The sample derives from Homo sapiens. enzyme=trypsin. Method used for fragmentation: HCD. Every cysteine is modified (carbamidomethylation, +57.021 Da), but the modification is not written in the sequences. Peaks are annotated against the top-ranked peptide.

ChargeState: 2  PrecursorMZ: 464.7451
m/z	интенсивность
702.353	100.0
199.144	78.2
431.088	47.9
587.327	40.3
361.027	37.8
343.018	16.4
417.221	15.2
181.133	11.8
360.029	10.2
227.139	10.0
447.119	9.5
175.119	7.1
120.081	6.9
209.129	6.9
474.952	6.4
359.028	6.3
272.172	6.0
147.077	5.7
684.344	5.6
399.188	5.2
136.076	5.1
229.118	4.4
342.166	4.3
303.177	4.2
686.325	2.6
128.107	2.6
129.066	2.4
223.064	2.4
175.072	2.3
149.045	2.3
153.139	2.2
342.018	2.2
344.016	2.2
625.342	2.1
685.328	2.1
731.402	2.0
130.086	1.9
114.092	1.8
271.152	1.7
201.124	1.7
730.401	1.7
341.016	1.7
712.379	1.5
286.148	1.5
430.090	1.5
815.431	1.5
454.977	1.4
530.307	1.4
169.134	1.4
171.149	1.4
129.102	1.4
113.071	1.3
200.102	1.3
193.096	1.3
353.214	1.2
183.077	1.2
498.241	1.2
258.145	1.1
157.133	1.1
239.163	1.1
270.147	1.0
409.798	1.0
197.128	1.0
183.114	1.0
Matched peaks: 175.119 is y1, 303.177 is y2, 417.221 is y3, 530.307 is y4, 587.327 is y5, 702.353 is y6, 815.431 is y7, 227.139 is b2, 342.166 is b3, 399.188 is b4, 286.148 is y2-NH3, 684.344 is y6-H2O, 685.328 is y6-NH3, 209.129 is b2-H2O, 199.144 is a2, 201.124 is int ID-CO, 229.118 is int ID
Plausible peptides:
1. [Acetyl]-AIDGINQR: high
PTMs: acetylation on the N-terminus
Formula: C38H65N13O14
Monoisotopic mass: 927.4774 Da
Precursor mass error: -1.9 ppm
Taxon: Homo sapiens